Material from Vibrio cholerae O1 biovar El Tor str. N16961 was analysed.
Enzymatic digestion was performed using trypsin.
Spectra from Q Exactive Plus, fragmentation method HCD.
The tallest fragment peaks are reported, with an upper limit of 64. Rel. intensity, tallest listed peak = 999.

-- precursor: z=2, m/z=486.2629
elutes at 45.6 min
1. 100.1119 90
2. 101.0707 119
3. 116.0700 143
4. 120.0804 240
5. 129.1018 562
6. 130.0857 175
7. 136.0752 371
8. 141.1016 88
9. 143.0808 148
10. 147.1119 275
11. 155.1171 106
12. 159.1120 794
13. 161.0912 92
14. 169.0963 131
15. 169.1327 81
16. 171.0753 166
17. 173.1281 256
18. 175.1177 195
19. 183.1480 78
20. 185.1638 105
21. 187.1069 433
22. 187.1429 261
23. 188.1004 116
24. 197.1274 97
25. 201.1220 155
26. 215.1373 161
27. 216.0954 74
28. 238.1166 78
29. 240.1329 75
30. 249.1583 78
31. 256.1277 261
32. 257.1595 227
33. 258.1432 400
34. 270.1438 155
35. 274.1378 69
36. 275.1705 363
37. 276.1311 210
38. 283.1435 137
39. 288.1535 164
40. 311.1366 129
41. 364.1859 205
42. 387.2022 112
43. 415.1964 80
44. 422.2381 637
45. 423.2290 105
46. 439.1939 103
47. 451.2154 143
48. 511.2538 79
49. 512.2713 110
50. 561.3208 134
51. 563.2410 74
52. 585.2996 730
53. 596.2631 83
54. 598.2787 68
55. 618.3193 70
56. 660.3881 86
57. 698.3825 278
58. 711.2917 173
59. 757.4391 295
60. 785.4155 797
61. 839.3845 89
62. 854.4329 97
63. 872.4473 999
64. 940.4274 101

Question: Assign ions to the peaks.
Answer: 101.0707 is imm Q, 120.0804 is imm F, 129.1018 is y1-H2O, 130.0857 is y1-NH3, 136.0752 is imm Y, 147.1119 is y1, 159.1120 is a2, 169.0963 is b2-H2O, 173.1281 is int SL-CO, 187.1069 is b2, 201.1220 is int SL, 256.1277 is b3-H2O, 257.1595 is y2-H2O, 258.1432 is y2-NH3, 270.1438 is int SSL-H2O, 274.1378 is b3, 275.1705 is y2, 276.1311 is int FQ, 283.1435 is int YF-CO, 288.1535 is int SSL, 311.1366 is int YF, 364.1859 is int SLY, 422.2381 is y3, 439.1939 is int YFQ, 451.2154 is int SSLY, 511.2538 is int SLYF, 585.2996 is y4, 698.3825 is y5, 785.4155 is y6, 854.4329 is y7-H2O, 872.4473 is y7

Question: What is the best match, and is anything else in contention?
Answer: VSSLYFQK
Confidence in the match: secure

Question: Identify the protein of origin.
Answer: RfbT protein (VC_0258, Q9KV96), residues 98 to 105.